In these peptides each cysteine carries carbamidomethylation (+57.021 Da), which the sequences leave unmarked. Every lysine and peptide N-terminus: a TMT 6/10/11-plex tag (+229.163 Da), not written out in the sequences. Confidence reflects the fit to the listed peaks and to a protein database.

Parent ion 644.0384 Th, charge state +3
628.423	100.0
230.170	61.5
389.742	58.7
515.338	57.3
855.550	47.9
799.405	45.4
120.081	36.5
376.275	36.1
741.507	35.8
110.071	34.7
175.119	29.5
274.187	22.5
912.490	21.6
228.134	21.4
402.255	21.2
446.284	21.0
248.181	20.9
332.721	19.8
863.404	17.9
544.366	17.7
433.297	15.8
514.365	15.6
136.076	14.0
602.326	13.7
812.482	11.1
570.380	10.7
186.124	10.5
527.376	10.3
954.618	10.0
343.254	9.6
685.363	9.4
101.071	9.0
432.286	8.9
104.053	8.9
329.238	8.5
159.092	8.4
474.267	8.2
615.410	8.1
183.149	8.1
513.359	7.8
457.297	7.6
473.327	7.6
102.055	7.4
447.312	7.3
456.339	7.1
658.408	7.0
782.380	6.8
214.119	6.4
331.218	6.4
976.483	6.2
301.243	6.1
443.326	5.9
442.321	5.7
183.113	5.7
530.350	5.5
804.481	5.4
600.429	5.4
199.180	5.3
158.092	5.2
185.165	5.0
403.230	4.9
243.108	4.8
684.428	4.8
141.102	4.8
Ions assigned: 175.119 -> y1 +R; 274.187 -> y2 +V; 403.230 -> y3 +E; 474.267 -> y4 +A; 602.326 -> y5 +Q; 863.404 -> y7 +NM[Oxidation]; 976.483 -> y8 +I; 331.218 -> b1 +T; 402.255 -> b2 +A; 515.338 -> b3 +L; 628.423 -> b4 +L; 741.507 -> b5 +L; 855.550 -> b6 +N; 954.618 -> b7 +V; 158.092 -> y1-NH3; 685.363 -> y6-CH4SO; 799.405 -> y7-CH4SO; 912.490 -> y8-CH4SO; 600.429 -> a4; 101.071 -> imm. Q; 102.055 -> imm. E; 104.053 -> imm. M; 230.170 -> cleaved tag
Proposed sequence: TALLLNVINM[Oxidation]QAEVR (prob. 99%)
Chemical formula: C81[13C]4H149N22[15N]O25S
Theoretical neutral mass: 1929.0920 Da
Mass error: +0.7 ppm
Share of listed intensity explained: 52%
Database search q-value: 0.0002
From protein: Golgin subfamily A member 4 (si:ch211-14a17.10, A0A669CZR7)
Order not fixed by the main ion series: N9-M10

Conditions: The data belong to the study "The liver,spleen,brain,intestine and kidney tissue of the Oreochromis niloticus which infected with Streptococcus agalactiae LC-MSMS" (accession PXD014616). Source species: Oreochromis niloticus niloticus. Sample conditions: fraction: 10. Proteolytic enzyme: trypsin. MS/MS on Q Exactive, fragmentation by HCD.